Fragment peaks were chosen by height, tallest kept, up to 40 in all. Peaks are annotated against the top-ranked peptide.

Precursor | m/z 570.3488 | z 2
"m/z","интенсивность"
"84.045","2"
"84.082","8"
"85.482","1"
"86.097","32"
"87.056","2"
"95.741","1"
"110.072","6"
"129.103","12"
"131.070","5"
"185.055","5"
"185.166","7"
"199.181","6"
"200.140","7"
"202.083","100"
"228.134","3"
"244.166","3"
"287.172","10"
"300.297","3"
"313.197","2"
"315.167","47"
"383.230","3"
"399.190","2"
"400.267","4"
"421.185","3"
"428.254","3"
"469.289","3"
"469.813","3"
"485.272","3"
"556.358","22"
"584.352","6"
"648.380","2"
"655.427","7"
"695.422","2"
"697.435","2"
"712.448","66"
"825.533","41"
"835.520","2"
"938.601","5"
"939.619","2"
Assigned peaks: 244.166 -> y2 +PK; 400.267 -> y3 +R; 556.358 -> y5 +GV; 655.427 -> y6 +V; 712.448 -> y7 +G; 825.533 -> y8 +I; 469.813 -> y9 2+ +I; 202.083 -> b2 +SN; 315.167 -> b3 +I; 428.254 -> b4 +I; 485.272 -> b5 +G; 129.103 -> y1-H2O; 695.422 -> y7-NH3; 185.055 -> b2-NH3; 287.172 -> a3; 200.140 -> internal NI-CO; 228.134 -> internal NI; 313.197 -> internal GVR; 84.082 -> K-NH3 immonium; 86.097 -> L/I immonium; 87.056 -> N immonium
Peptide call: SNIIGVGVRPK (near certain)
Precursor mass error: +0.7 ppm; Explained intensity: 86%; Bond coverage: 7 of 10; Protein match: 60S ribosomal protein L7a (PF3D7_1424400, Q8ILL2); Protein positions: 52-62; Species: Plasmodium falciparum; Residues the ladder does not order: S1-N2, G7-V8, P10-K11

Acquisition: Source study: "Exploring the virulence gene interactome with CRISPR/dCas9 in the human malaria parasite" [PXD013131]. Organism(s): Plasmodium falciparum 3D7. Conditions of this sample: strain: 3D7. Protease used: trypsin. Setup: Q Exactive HF-X, HCD.